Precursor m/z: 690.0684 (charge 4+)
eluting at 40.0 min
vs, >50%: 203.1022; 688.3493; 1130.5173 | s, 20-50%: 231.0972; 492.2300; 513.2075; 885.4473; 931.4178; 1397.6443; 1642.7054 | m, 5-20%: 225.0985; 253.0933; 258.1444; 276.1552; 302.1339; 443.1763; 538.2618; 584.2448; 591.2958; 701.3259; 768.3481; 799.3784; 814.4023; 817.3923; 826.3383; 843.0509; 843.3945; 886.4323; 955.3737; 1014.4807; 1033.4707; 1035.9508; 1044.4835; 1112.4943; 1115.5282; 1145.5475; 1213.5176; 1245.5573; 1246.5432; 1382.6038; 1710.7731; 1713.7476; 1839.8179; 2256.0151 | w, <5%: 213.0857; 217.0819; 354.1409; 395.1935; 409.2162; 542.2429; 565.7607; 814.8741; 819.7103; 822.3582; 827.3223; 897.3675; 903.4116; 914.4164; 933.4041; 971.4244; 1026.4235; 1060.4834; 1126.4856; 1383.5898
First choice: TEALSHEYLAPYHDPTDEPVSEEK
Assignment confidence: very high
Modified residues: none | Formula: C121H177N29O45 | Matched intensity: 70% | Source protein: Mitogen-activated protein kinase (SMACR_09127, A0A8S8ZEY7) | Location: 291-314 | Organism: Sordaria macrospora | Termini: one end was not made by the enzyme
Fragment matches:
mz,ion
203.10,y(3)^2+
213.09,b(2)-H2O
217.08,internal TD
225.10,internal SH
231.10,b(2)
253.09,internal HD
258.14,y(2)-H2O
276.16,y(2)
302.13,b(3)
354.14,internal SHE
409.22,internal ALSH
443.18,internal PTDE
492.23,y(4)
513.21,internal PYHD
542.24,internal PVSEE
565.76,y(10)^2+
591.30,y(5)
688.35,y(6)
768.35,b(7)
799.38,y(7)-H2O
817.39,y(7)
843.05,y(22)^3+
914.42,y(8)-H2O
931.42,b(8)
1033.47,y(9)
1044.48,b(9)
1112.49,y(10)-H2O
1115.53,b(10)
1130.52,y(10)
1245.56,y(11)
1382.60,y(12)
1642.71,y(14)
1713.75,y(15)
2256.02,y(19)

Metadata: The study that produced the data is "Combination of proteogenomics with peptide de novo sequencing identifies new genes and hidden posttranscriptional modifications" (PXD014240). The sample originates from Sordaria macrospora. The protease here was trypsin.